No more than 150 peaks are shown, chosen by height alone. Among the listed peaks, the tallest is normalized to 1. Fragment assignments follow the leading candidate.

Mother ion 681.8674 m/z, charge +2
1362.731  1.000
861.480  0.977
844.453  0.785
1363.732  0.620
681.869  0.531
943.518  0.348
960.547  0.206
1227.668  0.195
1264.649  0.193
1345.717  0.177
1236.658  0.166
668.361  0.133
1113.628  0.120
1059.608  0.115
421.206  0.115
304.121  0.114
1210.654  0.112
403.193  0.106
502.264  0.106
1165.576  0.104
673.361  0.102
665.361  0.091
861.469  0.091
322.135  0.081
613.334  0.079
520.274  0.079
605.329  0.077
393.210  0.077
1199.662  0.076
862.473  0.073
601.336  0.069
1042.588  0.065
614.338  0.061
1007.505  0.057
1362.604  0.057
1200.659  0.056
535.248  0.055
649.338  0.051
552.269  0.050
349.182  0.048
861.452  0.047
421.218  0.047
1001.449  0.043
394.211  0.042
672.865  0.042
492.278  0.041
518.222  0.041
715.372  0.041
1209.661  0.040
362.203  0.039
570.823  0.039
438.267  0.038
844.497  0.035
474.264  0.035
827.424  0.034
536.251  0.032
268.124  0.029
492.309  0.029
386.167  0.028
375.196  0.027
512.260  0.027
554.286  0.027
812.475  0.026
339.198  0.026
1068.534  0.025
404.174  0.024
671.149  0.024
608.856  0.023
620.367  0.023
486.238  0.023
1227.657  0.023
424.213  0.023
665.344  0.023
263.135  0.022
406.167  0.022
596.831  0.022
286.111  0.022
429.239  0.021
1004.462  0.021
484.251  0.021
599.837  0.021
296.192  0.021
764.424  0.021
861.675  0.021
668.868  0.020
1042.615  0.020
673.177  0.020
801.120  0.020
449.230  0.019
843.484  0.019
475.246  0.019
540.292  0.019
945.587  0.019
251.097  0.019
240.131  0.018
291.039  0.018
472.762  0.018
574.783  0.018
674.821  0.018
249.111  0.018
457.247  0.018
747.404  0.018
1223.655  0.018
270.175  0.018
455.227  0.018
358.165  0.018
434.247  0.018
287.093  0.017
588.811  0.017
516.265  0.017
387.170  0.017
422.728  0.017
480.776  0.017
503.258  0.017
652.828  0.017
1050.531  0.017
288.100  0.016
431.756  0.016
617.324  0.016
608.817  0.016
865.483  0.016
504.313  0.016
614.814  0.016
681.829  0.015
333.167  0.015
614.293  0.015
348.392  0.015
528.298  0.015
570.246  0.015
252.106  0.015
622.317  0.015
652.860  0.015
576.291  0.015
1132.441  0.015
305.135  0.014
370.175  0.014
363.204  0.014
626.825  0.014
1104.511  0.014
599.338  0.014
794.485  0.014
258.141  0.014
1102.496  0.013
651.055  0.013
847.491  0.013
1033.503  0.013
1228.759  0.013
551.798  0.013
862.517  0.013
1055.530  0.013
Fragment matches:
1362.73  parent
861.48  y7
844.45  y7-NH3
1363.73  parent iso1
681.87  parent^2+
943.52  y8-NH3
960.55  y8
1113.63  y10-NH3
1059.61  y9
304.12  b3
403.19  b4
502.26  b5
673.36  parent-NH3^2+
665.36  y5
1199.66  y11
1042.59  y9-NH3
1200.66  y11 iso1
535.25  y4-NH3
552.27  y4
672.87  parent-H2O^2+
715.37  internal PVIQYN
438.27  internal PVIQ
474.26  a5
536.25  y4-NH3 iso1
375.20  a4
339.20  internal S[Dehydrated]AVV
424.21  y3
406.17  internal QYN
286.11  b3-H2O
484.25  b5-H2O
296.19  internal VVP
764.42  y6
240.13  internal S[Dehydrated]AV
747.40  y6-NH3
422.73  y7-NH3^2+
480.78  y8^2+
ID: YS[Dehydrated]AVVPVIQYNK [strong, 85%]
Precursor error: -10.3 ppm | Intensity explained: 60% | Bonds covered: 8 of 11 | Residues whose order the peaks leave open: S2-A3, Y10-K12

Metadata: The peptides result from digestion with trypsin. Fragmentation was carried out by CID, with timsTOF Pro as the instrument.